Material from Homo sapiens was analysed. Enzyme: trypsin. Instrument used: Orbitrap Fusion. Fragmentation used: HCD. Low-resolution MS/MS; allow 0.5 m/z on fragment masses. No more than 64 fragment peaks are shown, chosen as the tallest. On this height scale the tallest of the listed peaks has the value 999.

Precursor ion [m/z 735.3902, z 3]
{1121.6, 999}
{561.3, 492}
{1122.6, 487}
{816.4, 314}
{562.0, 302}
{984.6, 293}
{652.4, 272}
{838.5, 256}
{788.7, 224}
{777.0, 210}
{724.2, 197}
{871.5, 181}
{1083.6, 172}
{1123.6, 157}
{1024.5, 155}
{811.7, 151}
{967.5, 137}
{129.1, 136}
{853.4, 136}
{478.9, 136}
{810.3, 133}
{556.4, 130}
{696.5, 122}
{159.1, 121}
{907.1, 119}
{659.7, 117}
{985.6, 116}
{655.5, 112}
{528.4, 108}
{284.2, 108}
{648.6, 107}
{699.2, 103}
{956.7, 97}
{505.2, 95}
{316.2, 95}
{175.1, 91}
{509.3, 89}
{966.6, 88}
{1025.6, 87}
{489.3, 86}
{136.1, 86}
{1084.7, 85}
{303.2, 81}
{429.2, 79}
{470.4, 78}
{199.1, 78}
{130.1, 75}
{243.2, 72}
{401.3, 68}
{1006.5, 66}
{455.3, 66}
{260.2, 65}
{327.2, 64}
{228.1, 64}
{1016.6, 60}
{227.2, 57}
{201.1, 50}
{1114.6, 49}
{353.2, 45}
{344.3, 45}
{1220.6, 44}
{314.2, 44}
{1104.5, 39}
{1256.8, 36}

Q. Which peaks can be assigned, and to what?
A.
  175.1 y1 +R
  303.2 y2 +K
  489.3 y4 +GE
  652.4 y5 +Y
  327.2 y5^2
  838.5 y7 +SV
  967.5 y8 +E
  1024.5 y9 +G
  1121.6 y10 +P
  561.3 y10^2
  1220.6 y11 +V
  788.7 y14^2 +KNL
  316.2 b3 +EDA
  429.2 b4 +L
  528.4 b5 +V
  871.5 b8 +TKN
  984.6 b9 +L
  1083.6 b10 +V
  777.0 b15^2
  1104.5 y10-NH3
  227.2 b2-H2O
  853.4 b8-H2O
  966.6 b9-H2O
  401.3 a4
  136.1 imm(Y)
  985.6 b9 13C
  1025.6 y9 13C
  1084.7 b10 13C
  1122.6 y10 13C

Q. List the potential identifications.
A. EDALVTKNLVPGESVYGEKR
ID confidence: very strong

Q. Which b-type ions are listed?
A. b3, b4, b5, b8, b9, b10 and b15.

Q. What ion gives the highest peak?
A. Assignment for m/z 1121.6: y10, i.e. the last 10 residues (PGESVYGEKR), charge 1+.

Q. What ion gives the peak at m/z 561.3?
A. For m/z 561.3, the assignment is y10^2: the last 10 residues (PGESVYGEKR), charge 2+.